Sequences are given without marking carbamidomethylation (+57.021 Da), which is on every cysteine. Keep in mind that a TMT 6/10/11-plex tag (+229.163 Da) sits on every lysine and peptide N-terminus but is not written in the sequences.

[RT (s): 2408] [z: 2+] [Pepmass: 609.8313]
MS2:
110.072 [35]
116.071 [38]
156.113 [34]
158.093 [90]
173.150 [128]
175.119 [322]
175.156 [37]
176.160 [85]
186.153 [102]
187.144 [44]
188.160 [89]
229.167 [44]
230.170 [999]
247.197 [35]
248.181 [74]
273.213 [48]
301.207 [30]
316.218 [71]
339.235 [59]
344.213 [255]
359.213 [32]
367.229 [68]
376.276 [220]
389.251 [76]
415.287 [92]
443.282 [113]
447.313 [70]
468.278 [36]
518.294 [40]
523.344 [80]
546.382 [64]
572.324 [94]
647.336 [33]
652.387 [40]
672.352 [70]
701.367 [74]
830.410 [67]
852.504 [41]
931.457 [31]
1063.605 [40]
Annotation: [(175.119, "y1 +R"), (389.251, "y3 +TL"), (518.294, "y4 +E"), (647.336, "y5 +E"), (344.213, "b1 +N"), (443.282, "b2 +V"), (572.324, "b3 +E"), (701.367, "b4 +E"), (830.410, "b5 +E"), (931.457, "b6 +T"), (158.093, "y1-NH3"), (316.218, "a1"), (415.287, "a2"), (230.170, "tag ion")]
Call: NVEEETLR (99%)
Modifications: only the fixed ones
Elemental formula: C48[13C]4H88N13[15N]O19
Mass error: +2.1 ppm
Matched intensity: 59%
Bonds covered: 7 of 7
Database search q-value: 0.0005
Source protein: Propionyl-CoA carboxylase beta chain, mitochondrial (ACC-3, R1DCW3)
Position in protein: 473-480
Species: Emiliania huxleyi
Observed mass: 1217.648 Da
Stretches of unproven order: none

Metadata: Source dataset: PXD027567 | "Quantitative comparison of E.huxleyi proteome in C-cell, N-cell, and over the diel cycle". Species: Emiliania huxleyi. Digestion of the proteins employed trypsin. Note that the data were acquired on Q Exactive HF with HCD fragmentation.